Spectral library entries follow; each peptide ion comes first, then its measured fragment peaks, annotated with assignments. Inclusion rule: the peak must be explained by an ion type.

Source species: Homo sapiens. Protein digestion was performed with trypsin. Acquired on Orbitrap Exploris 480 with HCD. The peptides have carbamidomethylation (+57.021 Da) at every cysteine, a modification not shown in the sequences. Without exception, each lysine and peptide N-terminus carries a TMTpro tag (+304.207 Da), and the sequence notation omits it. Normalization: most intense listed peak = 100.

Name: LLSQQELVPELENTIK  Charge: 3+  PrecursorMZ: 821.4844
peak(199.108, 26) int(PE-CO)
peak(216.098, 16) int(SQ)
peak(227.103, 59) int(PE)
peak(240.098, 14) int(QE-H2O)
peak(243.134, 10) int(EL)
peak(258.108, 27) int(QE)
peak(305.214, 17) whole tag
peak(340.187, 22) int(PEL)
peak(418.298, 50) b1
peak(451.320, 100) y1
peak(469.229, 14) int(PELE)
peak(531.383, 79) b2
peak(564.404, 44) y2
peak(600.404, 13) b3-H2O
peak(618.414, 43) b3
peak(665.452, 20) y3
peak(728.463, 13) b4-H2O
peak(746.473, 53) b4
peak(779.495, 22) y4
peak(874.532, 22) b5
peak(908.538, 13) y5
peak(1003.574, 68) b6
peak(1116.658, 36) b7
peak(1215.727, 18) b8
peak(1247.717, 26) y8
Match confidence: confident, 99%

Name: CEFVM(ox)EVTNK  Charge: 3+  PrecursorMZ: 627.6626
peak(120.081, 92) imm(F)
peak(259.075, 11) int(M(ox)E-H2O)
peak(277.085, 25) int(M(ox)E)
peak(305.214, 30) whole tag
peak(451.320, 64) y1
peak(465.245, 16) b1
peak(565.363, 33) y2
peak(594.288, 60) b2
peak(666.411, 52) y3
peak(713.361, 18) a3
peak(741.358, 100) b3
peak(812.429, 12) a4
peak(840.425, 54) b4
Match confidence: confident, 99%